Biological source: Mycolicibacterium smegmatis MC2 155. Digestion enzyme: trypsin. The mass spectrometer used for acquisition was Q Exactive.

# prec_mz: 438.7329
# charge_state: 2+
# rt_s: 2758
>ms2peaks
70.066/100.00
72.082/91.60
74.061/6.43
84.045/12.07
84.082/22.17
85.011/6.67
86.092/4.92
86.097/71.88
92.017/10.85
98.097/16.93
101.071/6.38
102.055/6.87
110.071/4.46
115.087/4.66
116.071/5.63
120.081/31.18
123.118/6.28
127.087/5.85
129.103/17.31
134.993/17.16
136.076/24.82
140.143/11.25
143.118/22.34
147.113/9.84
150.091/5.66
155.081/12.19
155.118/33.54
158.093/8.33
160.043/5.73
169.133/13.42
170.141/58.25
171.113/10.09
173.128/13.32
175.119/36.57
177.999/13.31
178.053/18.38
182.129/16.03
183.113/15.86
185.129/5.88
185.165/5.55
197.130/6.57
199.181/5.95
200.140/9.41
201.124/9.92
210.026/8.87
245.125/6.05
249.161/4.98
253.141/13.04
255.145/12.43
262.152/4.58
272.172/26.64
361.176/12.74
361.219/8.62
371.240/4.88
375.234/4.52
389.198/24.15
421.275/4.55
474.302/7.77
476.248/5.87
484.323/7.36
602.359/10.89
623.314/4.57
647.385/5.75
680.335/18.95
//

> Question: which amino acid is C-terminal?
R, arginine.

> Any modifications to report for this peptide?
Modifications to report: none.

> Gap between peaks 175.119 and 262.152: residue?
The interval measures 87.033 and matches serine (S), residue mass 87.032.

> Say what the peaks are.
175.12 is y1; 262.15 is y2; 361.22 is y3; 476.25 is y4; 623.31 is y5; 680.34 is y6; 389.20 is y7^2+; 197.13 is b2; 158.09 is y1-NH3; 245.13 is y2-NH3; 169.13 is a2; 70.07 is immonium P; 72.08 is immonium V; 120.08 is immonium F

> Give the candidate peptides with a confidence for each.
VPGFDVSR
Certainty: very strong, 99%
Lower-ranked matches: none in contention

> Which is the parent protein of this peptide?
Acyl-CoA dehydrogenase FadE3 (fadE3, I7FI16), residues 188 to 195.

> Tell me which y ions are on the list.
y1, y2, y3, y4, y5, y6 and y7.

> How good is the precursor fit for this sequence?
Calc. m/z 438.7323, error +1.3 ppm.